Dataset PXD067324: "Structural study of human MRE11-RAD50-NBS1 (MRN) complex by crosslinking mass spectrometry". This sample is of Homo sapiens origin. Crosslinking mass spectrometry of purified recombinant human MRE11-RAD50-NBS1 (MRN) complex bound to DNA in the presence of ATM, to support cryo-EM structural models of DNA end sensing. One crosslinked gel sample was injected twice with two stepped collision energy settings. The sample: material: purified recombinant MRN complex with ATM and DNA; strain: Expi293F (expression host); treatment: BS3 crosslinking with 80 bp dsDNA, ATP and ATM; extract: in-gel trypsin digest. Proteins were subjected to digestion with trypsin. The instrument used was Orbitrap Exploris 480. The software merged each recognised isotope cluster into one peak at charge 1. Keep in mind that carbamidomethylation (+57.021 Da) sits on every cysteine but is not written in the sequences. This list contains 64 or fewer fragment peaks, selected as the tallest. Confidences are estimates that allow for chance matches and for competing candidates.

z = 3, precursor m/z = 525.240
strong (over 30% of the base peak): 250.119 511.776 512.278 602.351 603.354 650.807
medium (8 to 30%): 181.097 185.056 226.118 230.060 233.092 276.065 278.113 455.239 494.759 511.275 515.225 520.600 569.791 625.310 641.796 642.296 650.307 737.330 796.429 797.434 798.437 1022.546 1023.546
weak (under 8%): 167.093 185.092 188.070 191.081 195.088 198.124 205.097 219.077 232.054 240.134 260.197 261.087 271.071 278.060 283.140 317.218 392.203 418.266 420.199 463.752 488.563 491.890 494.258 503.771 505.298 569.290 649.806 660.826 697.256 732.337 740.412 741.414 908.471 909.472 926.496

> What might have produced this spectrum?
NYCDPQGHPSTGLK
Conf.: 99%

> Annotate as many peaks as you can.
250.12 a2 | 260.20 y2 | 261.09 b2-NH3 | 278.11 b2 | 283.14 int(PQG) | 317.22 y3 | 418.27 y4 | 420.20 int(PQGH) | 505.30 y5 | 511.28 y10++ | 602.35 y6 | 796.43 y8

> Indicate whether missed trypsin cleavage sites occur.
Missed cleavages: none.

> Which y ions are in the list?
y2, y3, y4, y5, y6, y8 and y10.